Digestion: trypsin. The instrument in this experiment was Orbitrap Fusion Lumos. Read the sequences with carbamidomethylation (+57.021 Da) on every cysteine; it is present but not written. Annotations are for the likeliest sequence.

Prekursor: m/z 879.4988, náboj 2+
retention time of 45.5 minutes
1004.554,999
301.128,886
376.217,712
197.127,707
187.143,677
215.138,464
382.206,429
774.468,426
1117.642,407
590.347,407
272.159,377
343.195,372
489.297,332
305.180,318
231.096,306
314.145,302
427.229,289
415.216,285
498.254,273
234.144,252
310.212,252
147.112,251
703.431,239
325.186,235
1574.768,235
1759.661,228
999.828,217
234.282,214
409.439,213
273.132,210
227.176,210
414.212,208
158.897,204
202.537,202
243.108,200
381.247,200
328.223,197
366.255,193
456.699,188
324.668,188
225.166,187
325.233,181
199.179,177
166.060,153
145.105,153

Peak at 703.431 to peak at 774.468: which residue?
Peak-to-peak difference 71.037; matches alanine (A), residue mass 71.037.

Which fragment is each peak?
y1 at 147.112, a2 at 187.143, b2-H2O at 197.127, b2 at 215.138, int(TE) at 231.096, y2 at 234.144, int(GAN) at 243.108, int(TLG) at 272.159, y3 at 305.180, b3-H2O at 310.212, int(GANA) at 314.145, b3 at 328.223, int(TLGA) at 343.195, y4 at 376.217, int(AITE) at 415.216, y5 at 489.297, y6 at 590.347, y7 at 703.431, y8 at 774.468, y10 at 1004.554, y11 at 1117.642

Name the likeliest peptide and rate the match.
ITLGANAITEALTIAASK [99%]